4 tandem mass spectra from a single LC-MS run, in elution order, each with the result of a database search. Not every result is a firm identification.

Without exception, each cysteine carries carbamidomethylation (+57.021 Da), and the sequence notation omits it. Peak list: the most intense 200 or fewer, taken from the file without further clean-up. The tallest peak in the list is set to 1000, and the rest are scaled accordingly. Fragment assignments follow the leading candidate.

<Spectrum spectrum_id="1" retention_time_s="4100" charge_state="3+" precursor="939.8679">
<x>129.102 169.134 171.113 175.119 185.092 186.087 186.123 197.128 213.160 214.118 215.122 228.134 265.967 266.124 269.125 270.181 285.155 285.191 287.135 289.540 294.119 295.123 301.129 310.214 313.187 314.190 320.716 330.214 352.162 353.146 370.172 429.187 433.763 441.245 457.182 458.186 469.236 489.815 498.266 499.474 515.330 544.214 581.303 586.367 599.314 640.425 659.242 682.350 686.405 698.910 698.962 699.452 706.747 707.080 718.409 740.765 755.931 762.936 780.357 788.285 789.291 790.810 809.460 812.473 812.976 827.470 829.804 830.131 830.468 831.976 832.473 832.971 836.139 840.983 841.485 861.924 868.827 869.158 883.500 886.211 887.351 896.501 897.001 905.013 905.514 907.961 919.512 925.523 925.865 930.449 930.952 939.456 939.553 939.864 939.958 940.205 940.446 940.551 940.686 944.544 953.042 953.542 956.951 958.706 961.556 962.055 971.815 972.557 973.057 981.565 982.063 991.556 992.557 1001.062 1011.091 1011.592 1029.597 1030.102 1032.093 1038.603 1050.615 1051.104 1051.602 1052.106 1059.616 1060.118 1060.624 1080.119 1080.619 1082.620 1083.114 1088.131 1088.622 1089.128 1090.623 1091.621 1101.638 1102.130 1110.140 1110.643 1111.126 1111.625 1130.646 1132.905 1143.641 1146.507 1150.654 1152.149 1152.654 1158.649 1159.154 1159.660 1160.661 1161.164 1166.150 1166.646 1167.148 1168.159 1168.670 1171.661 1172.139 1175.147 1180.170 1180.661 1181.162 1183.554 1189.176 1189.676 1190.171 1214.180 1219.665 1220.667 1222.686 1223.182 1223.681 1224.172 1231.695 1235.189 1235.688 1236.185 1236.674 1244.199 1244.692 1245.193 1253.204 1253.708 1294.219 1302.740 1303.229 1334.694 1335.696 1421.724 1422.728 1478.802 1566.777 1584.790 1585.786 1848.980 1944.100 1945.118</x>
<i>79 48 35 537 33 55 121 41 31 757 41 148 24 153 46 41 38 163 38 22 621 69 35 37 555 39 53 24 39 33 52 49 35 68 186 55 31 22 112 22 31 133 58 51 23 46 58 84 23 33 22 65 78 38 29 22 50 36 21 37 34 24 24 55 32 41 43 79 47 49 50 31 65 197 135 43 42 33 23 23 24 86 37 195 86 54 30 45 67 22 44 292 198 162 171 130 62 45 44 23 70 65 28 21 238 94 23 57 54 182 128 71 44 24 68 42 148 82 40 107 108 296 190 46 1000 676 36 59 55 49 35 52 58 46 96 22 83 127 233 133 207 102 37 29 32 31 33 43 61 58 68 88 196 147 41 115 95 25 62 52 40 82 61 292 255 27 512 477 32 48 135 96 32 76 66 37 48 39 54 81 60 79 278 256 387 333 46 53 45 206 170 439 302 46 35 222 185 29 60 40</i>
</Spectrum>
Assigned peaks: 175.12 -> y1 +R; 640.43 -> y5; 320.72 -> y5++; 433.76 -> y7++ +PE; 698.91 -> y12++; 755.93 -> y13++ +N; 812.47 -> y14++ +L; 840.98 -> y15++ +G; 905.01 -> y16++ +Q; 961.56 -> y17++ +L; 1011.09 -> y18++ +V; 1059.62 -> y19++ +P; 1110.14 -> y20++ +T; 1160.66 -> y21++ +T; 1189.18 -> y22++ +G; 1253.20 -> y23++ +Q; 1302.74 -> y24++ +V; 868.83 -> y24+++; 214.12 -> b2 +(carb)-GL; 313.19 -> b3 +V; 441.25 -> b4 +Q; 498.27 -> b5 +G; 599.31 -> b6 +T; 1478.80 -> b15; 831.98 -> y15-H2O++; 896.50 -> y16-NH3++; 953.04 -> y17-NH3++; 1050.62 -> y19-H2O++; 1051.10 -> y19-NH3++; 1101.64 -> y20-NH3++; 1152.15 -> y21-NH3++; 1180.17 -> y22-H2O++; 1180.66 -> y22-NH3++; 1244.69 -> y23-NH3++; 1294.22 -> y24-NH3++; 581.30 -> b6-H2O; 682.35 -> b7-H2O; 991.56 -> b10-H2O; 1235.19 -> b24-H2O++; 186.12 -> a2; 285.19 -> a3; 939.86 -> precursor+++; 169.13 -> internal PV-CO; 171.11 -> internal GL; 186.09 -> internal QG; 197.13 -> internal PV; 213.16 -> internal LV; 228.13 -> internal VQ; 269.13 -> internal QGT-H2O; 285.16 -> internal VQG; 287.14 -> internal QGT; 310.21 -> internal PVL; 215.12 -> b2 13C; 314.19 -> b3 13C; 812.98 -> y14++ 13C; 832.47 -> y15-H2O++ 13C; 832.97 -> y15-H2O++ 13C2; 841.49 -> y15++ 13C; 869.16 -> y24+++ 13C; 897.00 -> y16-NH3++ 13C; 905.51 -> y16++ 13C; 940.21 -> precursor+++ 13C; 953.54 -> y17-NH3++ 13C; 962.06 -> y17++ 13C; 992.56 -> b10-H2O 13C; 1011.59 -> y18++ 13C; 1051.60 -> y19-NH3++ 13C; 1052.11 -> y19-NH3++ 13C2; 1060.12 -> y19++ 13C; 1060.62 -> y19++ 13C2; 1102.13 -> y20-NH3++ 13C; 1110.64 -> y20++ 13C; 1152.65 -> y21-NH3++ 13C; 1161.16 -> y21++ 13C; 1181.16 -> y22-NH3++ 13C; 1189.68 -> y22++ 13C; 1190.17 -> y22++ 13C2; 1235.69 -> b24-H2O++ 13C; 1236.19 -> b24-H2O++ 13C2; 1245.19 -> y23-NH3++ 13C; 1253.71 -> y23++ 13C
Peptide candidates: {"(carb)-GLVQGTTPVLQGLNGAVFRPEVPLRR": 0.99}

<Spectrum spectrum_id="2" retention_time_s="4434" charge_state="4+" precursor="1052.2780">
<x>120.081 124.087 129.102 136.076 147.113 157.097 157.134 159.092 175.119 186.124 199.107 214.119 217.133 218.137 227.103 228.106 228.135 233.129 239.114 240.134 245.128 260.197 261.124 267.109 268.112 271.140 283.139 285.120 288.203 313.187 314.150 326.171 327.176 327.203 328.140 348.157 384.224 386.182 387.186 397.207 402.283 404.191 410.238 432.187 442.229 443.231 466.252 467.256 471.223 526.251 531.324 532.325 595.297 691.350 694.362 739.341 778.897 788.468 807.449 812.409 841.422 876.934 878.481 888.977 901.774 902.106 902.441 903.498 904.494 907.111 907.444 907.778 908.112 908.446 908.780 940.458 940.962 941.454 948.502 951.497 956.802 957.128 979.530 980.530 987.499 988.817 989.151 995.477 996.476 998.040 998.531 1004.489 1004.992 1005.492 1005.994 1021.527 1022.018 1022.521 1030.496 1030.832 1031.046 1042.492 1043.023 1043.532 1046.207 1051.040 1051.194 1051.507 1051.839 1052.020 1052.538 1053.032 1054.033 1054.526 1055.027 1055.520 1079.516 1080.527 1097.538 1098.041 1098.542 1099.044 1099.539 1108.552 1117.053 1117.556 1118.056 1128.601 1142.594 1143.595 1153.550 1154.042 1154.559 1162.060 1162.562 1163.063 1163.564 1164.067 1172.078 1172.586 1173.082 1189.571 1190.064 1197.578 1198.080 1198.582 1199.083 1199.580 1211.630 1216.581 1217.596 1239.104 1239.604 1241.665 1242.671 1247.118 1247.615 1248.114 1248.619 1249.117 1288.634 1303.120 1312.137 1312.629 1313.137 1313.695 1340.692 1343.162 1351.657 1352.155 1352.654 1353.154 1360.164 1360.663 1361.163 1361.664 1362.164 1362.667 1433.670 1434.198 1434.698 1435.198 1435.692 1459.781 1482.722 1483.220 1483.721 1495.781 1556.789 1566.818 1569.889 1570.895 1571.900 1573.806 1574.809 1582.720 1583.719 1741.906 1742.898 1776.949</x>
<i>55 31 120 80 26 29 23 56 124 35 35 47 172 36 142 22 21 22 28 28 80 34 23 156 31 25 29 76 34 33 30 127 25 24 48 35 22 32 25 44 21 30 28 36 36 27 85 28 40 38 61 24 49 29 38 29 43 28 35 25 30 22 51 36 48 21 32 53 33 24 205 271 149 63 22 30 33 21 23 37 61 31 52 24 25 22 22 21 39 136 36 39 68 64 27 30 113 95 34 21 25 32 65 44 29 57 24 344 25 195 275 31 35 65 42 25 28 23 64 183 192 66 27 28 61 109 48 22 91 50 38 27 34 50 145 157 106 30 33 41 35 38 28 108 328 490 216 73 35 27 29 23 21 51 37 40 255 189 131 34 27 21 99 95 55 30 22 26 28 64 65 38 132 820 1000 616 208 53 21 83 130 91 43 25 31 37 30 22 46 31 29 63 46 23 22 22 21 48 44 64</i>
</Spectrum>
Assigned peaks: 175.12 -> y1 +R; 402.28 -> y3 +VK; 531.32 -> y4 +E; 691.35 -> y11++; 812.41 -> y13++ +LE; 876.93 -> y14++ +E; 1004.99 -> y16++ +QQ; 1054.53 -> y17++ +V; 1098.04 -> y18++ +S; 1162.56 -> y19++ +E; 1198.08 -> y20++ +A; 1247.62 -> y21++ +V; 1312.14 -> y22++ +E; 1360.66 -> y23++ +P; 907.44 -> y23+++; 1434.20 -> y24++ +F; 1482.72 -> y25++ +P; 988.82 -> y25+++; 996.48 -> y16-NH3++; 1153.55 -> y19-H2O++; 1189.57 -> y20-NH3++; 1239.10 -> y21-NH3++; 1303.12 -> y22-H2O++; 1351.66 -> y23-H2O++; 1352.16 -> y23-NH3++; 227.10 -> b2-NH3; 186.12 -> internal KG; 217.13 -> internal PF-CO; 228.14 -> internal VQ; 245.13 -> internal PF; 326.17 -> internal PEV; 443.23 -> internal SVQQ; 526.25 -> internal PEVAE; 120.08 -> imm(F); 136.08 -> imm(Y); 159.09 -> imm(W); 218.14 -> internal PF-CO 13C; 228.11 -> b2-NH3 13C; 327.18 -> internal PEV 13C; 532.33 -> y4 13C; 907.78 -> y23+++ 13C; 908.11 -> y23+++ 13C2; 908.45 -> y23+++ 13C3; 989.15 -> y25+++ 13C; 1005.49 -> y16++ 13C; 1005.99 -> y16++ 13C2; 1055.03 -> y17++ 13C; 1055.52 -> y17++ 13C2; 1098.54 -> y18++ 13C; 1099.04 -> y18++ 13C2; 1099.54 -> y18++ 13C3; 1154.04 -> y19-H2O++ 13C; 1163.06 -> y19++ 13C; 1163.56 -> y19++ 13C2; 1164.07 -> y19++ 13C3; 1190.06 -> y20-NH3++ 13C; 1198.58 -> y20++ 13C; 1199.08 -> y20++ 13C2; 1199.58 -> y20++ 13C3; 1239.60 -> y21-NH3++ 13C; 1248.11 -> y21++ 13C; 1248.62 -> y21++ 13C2; 1249.12 -> y21++ 13C3; 1312.63 -> y22++ 13C; 1313.14 -> y22++ 13C2; 1352.65 -> y23-NH3++ 13C; 1353.15 -> y23-NH3++ 13C2; 1361.16 -> y23++ 13C; 1361.66 -> y23++ 13C2; 1362.16 -> y23++ 13C3; 1434.70 -> y24++ 13C; 1435.20 -> y24++ 13C2; 1435.69 -> y24++ 13C3; 1483.22 -> y25++ 13C; 1483.72 -> y25++ 13C2
Peptide candidates: {"DKFWQKHKGSPFPEVAESVQQELESYRAQ(deam)EDEVKR": 0.40, "DKFWQKHKGSPFPEVAESVQ(deam)QELESYRAQEDEVKR": 0.35, "DKFWQKHKGSPFPEVAESVQQ(deam)ELESYRAQEDEVKR": 0.15}

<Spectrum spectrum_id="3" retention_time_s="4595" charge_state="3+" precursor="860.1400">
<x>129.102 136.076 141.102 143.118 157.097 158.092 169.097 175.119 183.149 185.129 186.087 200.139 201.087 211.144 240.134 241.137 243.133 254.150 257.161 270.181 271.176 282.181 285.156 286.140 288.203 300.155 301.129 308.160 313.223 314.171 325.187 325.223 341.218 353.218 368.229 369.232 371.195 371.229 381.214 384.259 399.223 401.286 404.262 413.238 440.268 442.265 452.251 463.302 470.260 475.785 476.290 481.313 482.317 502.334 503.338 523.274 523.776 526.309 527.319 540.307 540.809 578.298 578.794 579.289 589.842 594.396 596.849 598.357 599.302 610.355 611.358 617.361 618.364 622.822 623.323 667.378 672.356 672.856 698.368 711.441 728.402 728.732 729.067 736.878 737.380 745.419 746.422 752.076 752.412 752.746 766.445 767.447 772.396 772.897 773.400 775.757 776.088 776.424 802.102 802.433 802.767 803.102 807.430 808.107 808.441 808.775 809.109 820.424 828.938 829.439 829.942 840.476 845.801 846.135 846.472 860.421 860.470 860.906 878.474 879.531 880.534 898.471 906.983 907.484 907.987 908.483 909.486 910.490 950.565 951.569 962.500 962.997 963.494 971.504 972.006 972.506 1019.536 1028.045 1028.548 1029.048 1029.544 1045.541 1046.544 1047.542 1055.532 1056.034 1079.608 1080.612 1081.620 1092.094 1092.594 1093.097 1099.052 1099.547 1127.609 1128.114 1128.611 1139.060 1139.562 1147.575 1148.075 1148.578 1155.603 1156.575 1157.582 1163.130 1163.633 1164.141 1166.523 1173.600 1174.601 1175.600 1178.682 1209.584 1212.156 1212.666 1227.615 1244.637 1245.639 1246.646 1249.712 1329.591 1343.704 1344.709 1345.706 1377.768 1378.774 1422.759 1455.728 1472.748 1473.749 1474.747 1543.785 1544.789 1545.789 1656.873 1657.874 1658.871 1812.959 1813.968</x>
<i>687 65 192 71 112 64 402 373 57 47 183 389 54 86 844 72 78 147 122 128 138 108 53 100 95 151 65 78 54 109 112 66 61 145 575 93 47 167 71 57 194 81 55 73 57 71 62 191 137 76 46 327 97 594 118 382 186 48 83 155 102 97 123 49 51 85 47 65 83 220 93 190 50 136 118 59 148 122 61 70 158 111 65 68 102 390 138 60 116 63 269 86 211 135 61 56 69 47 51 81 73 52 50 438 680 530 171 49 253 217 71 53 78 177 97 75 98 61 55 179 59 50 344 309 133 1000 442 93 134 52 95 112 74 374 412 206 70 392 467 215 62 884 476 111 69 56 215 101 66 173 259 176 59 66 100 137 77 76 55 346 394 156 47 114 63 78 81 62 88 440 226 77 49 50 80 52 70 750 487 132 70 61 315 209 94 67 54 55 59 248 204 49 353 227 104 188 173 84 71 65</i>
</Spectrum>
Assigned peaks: 175.12 -> y1 +R; 288.20 -> y2 +I; 401.29 -> y3 +L; 502.33 -> y4 +T; 617.36 -> y5 +D; 745.42 -> y6 +Q; 908.48 -> y7 +Y; 1045.54 -> y8 +H; 523.27 -> y8++; 1173.60 -> y9 +Q; 1244.64 -> y10 +A; 622.82 -> y10++; 1343.70 -> y11 +V; 672.36 -> y11++; 1472.75 -> y12 +E; 736.88 -> y12++; 1543.79 -> y13 +A; 772.40 -> y13++; 1656.87 -> y14 +L; 828.94 -> y14++; 878.47 -> y15++ +V; 1812.96 -> y16 +G; 906.98 -> y16++; 971.50 -> y17++ +E; 1028.05 -> y18++ +L; 1092.09 -> y19++ +K; 1127.61 -> y20++ +A; 752.08 -> y20+++; 1163.13 -> y21++ +A; 775.76 -> y21+++; 808.11 -> y22+++ +P; 157.10 -> b1 +(carb)-I; 254.15 -> b2 +P; 325.19 -> b3 +A; 766.45 -> b7; 158.09 -> y1-NH3; 271.18 -> y2-NH3; 384.26 -> y3-NH3; 1156.58 -> y9-NH3; 578.30 -> y9-H2O++; 578.79 -> y9-NH3++; 1227.62 -> y10-NH3; 1455.73 -> y12-NH3; 820.42 -> y14-NH3++; 898.47 -> y16-NH3++; 962.50 -> y17-H2O++; 1019.54 -> y18-NH3++; 129.10 -> a1; 141.10 -> internal PA-CO; 169.10 -> internal PA; 185.13 -> internal LA; 200.14 -> internal AK; 201.09 -> internal AE; 240.13 -> internal PAA; 243.13 -> internal LE; 270.18 -> internal GVL; 286.14 -> internal EGV; 300.16 -> internal LEG; 301.13 -> internal HY; 313.22 -> internal AKL; 314.17 -> internal LAE; 341.22 -> internal GVLA; 353.22 -> internal KLE-H2O; 368.23 -> internal PAAK; 371.20 -> internal AEVA; 371.23 -> internal KLE; 399.22 -> internal LEGV; 413.24 -> internal VLAE; 442.27 -> internal AKLE; 481.31 -> internal PAAKL; 610.36 -> internal PAAKLE; 136.08 -> imm(Y); 241.14 -> internal PAA 13C; 369.23 -> internal PAAK 13C; 482.32 -> internal PAAKL 13C; 503.34 -> y4 13C; 523.78 -> y8++ 13C; 611.36 -> internal PAAKLE 13C; 618.36 -> y5 13C; 623.32 -> y10++ 13C; 672.86 -> y11++ 13C; 737.38 -> y12++ 13C; 746.42 -> y6 13C; 752.41 -> y20+++ 13C; 752.75 -> y20+++ 13C2; 767.45 -> b7 13C; 772.90 -> y13++ 13C; 773.40 -> y13++ 13C2; 776.09 -> y21+++ 13C; 776.42 -> y21+++ 13C2; 808.44 -> y22+++ 13C; 808.78 -> y22+++ 13C2; 809.11 -> y22+++ 13C3; 829.44 -> y14++ 13C; 829.94 -> y14++ 13C2; 907.48 -> y16++ 13C; 907.99 -> y16++ 13C2; 909.49 -> y7 13C; 910.49 -> y7 13C2; 963.00 -> y17-H2O++ 13C; 963.49 -> y17-H2O++ 13C2; 972.01 -> y17++ 13C; 972.51 -> y17++ 13C2; 1028.55 -> y18++ 13C; 1029.05 -> y18++ 13C2; 1029.54 -> y18++ 13C3; 1046.54 -> y8 13C; 1047.54 -> y8 13C2; 1092.59 -> y19++ 13C; 1093.10 -> y19++ 13C2; 1128.11 -> y20++ 13C; 1128.61 -> y20++ 13C2; 1157.58 -> y9-NH3 13C; 1163.63 -> y21++ 13C; 1164.14 -> y21++ 13C2; 1174.60 -> y9 13C; 1175.60 -> y9 13C2; 1245.64 -> y10 13C; 1246.65 -> y10 13C2; 1344.71 -> y11 13C; 1345.71 -> y11 13C2; 1473.75 -> y12 13C; 1474.75 -> y12 13C2; 1544.79 -> y13 13C; 1545.79 -> y13 13C2; 1657.87 -> y14 13C; 1658.87 -> y14 13C2; 1813.97 -> y16 13C
Peptide candidates: {"(carb)-IPAAKLEGVLAEVAQHYQDTLIR": 0.99}

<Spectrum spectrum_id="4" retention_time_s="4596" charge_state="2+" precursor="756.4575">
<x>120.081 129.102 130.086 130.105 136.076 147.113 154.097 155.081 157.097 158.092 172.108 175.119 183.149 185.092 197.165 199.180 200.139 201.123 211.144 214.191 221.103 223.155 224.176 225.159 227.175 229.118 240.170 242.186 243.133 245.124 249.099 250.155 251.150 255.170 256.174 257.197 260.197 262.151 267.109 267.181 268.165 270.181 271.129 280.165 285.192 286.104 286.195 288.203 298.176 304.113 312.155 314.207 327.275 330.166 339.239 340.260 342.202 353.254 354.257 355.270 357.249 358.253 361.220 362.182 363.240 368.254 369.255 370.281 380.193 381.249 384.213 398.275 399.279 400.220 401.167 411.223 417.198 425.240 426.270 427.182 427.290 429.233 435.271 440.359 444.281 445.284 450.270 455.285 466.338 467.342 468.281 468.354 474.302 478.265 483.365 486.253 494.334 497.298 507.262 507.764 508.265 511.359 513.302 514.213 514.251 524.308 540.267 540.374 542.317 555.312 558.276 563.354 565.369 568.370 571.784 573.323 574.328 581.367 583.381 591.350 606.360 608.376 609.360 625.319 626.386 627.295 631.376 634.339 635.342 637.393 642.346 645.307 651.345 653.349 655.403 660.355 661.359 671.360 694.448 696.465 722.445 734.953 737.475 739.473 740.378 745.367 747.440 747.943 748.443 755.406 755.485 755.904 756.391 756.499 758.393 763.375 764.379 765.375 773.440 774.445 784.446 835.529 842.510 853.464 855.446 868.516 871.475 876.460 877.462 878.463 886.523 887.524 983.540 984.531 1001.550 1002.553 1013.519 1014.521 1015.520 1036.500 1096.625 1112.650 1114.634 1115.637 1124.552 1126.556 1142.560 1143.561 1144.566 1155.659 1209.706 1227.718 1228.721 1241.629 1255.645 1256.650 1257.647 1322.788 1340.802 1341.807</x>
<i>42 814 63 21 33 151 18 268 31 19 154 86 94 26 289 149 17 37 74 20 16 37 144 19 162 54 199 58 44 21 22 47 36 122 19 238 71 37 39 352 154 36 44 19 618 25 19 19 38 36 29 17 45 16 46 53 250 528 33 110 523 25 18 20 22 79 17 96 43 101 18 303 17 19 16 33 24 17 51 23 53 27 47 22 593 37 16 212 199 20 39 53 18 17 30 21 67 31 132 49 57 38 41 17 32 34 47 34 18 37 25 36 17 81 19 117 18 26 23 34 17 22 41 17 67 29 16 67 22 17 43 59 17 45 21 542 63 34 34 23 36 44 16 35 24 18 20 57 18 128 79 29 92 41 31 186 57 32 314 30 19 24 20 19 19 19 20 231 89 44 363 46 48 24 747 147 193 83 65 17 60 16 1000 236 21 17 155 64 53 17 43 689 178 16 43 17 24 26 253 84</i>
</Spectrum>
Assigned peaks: 147.11 -> y1 +K; 260.20 -> y2 +I; 357.25 -> y3 +P; 444.28 -> y4 +S; 573.32 -> y5 +E; 660.36 -> y6 +S; 773.44 -> y7 +I; 886.52 -> y8 +L; 1001.55 -> y9 +D; 1114.63 -> y10 +L; 1227.72 -> y11 +I; 1340.80 -> y12 +I; 172.11 -> b1 +(carb)-K; 285.19 -> b2 +I; 398.28 -> b3 +I; 511.36 -> b4 +L; 626.39 -> b5 +D; 739.47 -> b6 +L; 1155.66 -> b10; 129.10 -> y1-H2O; 130.09 -> y1-NH3; 242.19 -> y2-H2O; 339.24 -> y3-H2O; 426.27 -> y4-H2O; 555.31 -> y5-H2O; 642.35 -> y6-H2O; 868.52 -> y8-H2O; 983.54 -> y9-H2O; 984.53 -> y9-NH3; 1096.63 -> y10-H2O; 1209.71 -> y11-H2O; 1322.79 -> y12-H2O; 267.18 -> b2-H2O; 268.17 -> b2-NH3; 381.25 -> b3-NH3; 494.33 -> b4-NH3; 608.38 -> b5-H2O; 609.36 -> b5-NH3; 722.45 -> b6-NH3; 835.53 -> b7-NH3; 257.20 -> a2; 370.28 -> a3; 483.37 -> a4; 747.94 -> precursor-NH3++; 157.10 -> internal SP-CO; 183.15 -> internal PI-CO; 185.09 -> internal SP; 199.18 -> internal II-CO; 201.12 -> internal IS; 211.14 -> internal PI; 227.18 -> internal II; 229.12 -> internal LD; 280.17 -> internal SPI-H2O; 286.10 -> internal SES-H2O; 298.18 -> internal SPI; 304.11 -> internal SES; 312.16 -> internal ISE-H2O; 314.21 -> internal LIS; 330.17 -> internal ISE; 340.26 -> internal IIL; 342.20 -> internal ILD; 401.17 -> internal SESP; 417.20 -> internal ISES; 429.23 -> internal DLIS; 455.29 -> internal IILD; 130.11 -> y1-H2O 13C; 286.20 -> b2 13C; 358.25 -> y3 13C; 399.28 -> b3 13C; 445.28 -> y4 13C; 574.33 -> y5 13C; 661.36 -> y6 13C; 748.44 -> precursor-NH3++ 13C; 774.45 -> y7 13C; 887.52 -> y8 13C; 1002.55 -> y9 13C; 1115.64 -> y10 13C; 1228.72 -> y11 13C; 1341.81 -> y12 13C
Peptide candidates: {"(carb)-KIILDLISESPIK": 0.99}

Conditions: Species: Homo sapiens. Sample conditions: clinical group: histologically normal; time: adult; material: natural killer cells; extract: basic reversed-phase peptide fractionation; method: basic reversed-phase fractionation, LTQ Orbitrap Elite; fraction: 10. Dissociation method: HCD.